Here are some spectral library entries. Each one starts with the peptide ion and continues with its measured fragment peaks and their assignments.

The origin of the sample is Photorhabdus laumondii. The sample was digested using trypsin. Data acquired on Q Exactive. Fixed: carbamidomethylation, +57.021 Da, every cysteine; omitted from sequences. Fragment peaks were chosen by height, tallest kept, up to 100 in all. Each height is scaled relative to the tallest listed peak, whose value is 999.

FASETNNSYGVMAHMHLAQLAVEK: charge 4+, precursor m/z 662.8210
185.09 15
185.17 133
187.11 48
189.09 56 int(SE-28)
191.12 256 a2
199.07 17 int(SE-18)
213.16 110
216.10 42 int(TN)
217.08 74 int(SE)
219.11 176 b2
223.11 24
229.09 16 int(NN)
240.13 15
258.14 52 y2-18
268.17 27
269.11 15 int(HM)
270.11 16
276.16 73 y2
282.18 68
286.18 64
288.14 22 b3-18
300.12 19 int(SET-18)
300.19 57
306.15 27 b3
312.23 15
318.13 29 int(SET)
330.14 16 int(TNN)
340.15 23 int(MAH)
353.26 25
371.27 33
375.22 52 y3
381.25 200
385.25 24
399.26 135
414.70 64
417.18 53 b4-18
435.19 15 b4
446.26 43 y4
464.24 31
470.33 30
480.32 37
498.33 38
504.80 17 y9(2+)
518.22 15 b5-18
528.20 16
529.19 15
538.76 21
552.78 16
559.35 35 y5
595.81 15
598.21 16
599.98 15 y16(3+)
615.24 23
627.28 26
630.82 40
632.27 15 b6-18
633.25 27 b6-17
638.84 61 y11(2+)
644.31 34
650.28 28 b6
674.36 73 y12(2+)
687.40 33 y6
712.36 19
727.35 21
731.35 23
739.88 153 y13(2+)
747.29 20 b7-17
758.44 64 y7
764.32 39 b7
789.42 49 y14(2+)
790.44 19
805.38 17
810.40 15
816.32 19
817.93 312 y15(2+)
828.40 999
833.34 32 b8-18
834.33 26 b8-17
851.35 22 b8
871.53 43 y8
877.41 16
899.46 148 y16(2+)
920.42 17
927.47 188
942.98 94 y17(2+)
948.46 15
991.49 31 y18-17(2+)
992.48 18
1000.00 44 y18(2+)
1008.58 83 y9
1026.54 45
1048.50 16 y19-17(2+)
1057.03 42 y19(2+)
1057.52 31 y19(2+) isotope
1099.04 21 y20-17(2+)
1107.55 27 y20(2+)
1113.57 253
1139.62 58 y10
1276.69 35 y11
1347.72 17 y12
How sure: 0.99